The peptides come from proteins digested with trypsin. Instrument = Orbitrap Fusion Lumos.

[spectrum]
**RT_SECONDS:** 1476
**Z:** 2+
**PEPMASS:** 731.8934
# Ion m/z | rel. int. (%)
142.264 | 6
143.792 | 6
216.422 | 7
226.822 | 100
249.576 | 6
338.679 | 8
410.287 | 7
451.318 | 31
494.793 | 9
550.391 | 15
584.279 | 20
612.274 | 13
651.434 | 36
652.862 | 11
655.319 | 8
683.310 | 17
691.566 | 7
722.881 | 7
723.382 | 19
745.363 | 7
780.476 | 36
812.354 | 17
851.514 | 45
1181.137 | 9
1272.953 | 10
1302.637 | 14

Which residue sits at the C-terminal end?
Residue: lysine (K).

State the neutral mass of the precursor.
With 1.00728 as the proton mass, (m/z − 1.00728) × 2 = 1461.772 Da.

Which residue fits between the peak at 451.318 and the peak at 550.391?
gap=99.073; residue=valine (V); residue mass=99.068

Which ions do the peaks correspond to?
{"451.318": "y1+", "494.793": "y6++", "550.391": "y2+", "584.279": "a6+", "612.274": "b6+", "651.434": "y3+", "652.862": "y9++", "655.319": "a7+", "683.310": "b7+", "722.881": "precursor-H2O++", "723.382": "precursor-NH3++", "780.476": "y4+", "812.354": "b8+", "851.514": "y5+"}

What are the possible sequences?
TGTTNHAETVK[TMTpro], probability 99%

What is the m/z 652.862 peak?
The ion observed at m/z 652.862 is y9++. It represents the last 9 residues (TTNHAETVK), charge 2+.

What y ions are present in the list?
y1, y2, y3, y4, y5, y6 and y9.

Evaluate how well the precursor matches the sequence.
m/z calculated: 731.8947. Resulting error: -1.8 ppm.

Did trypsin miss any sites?
None.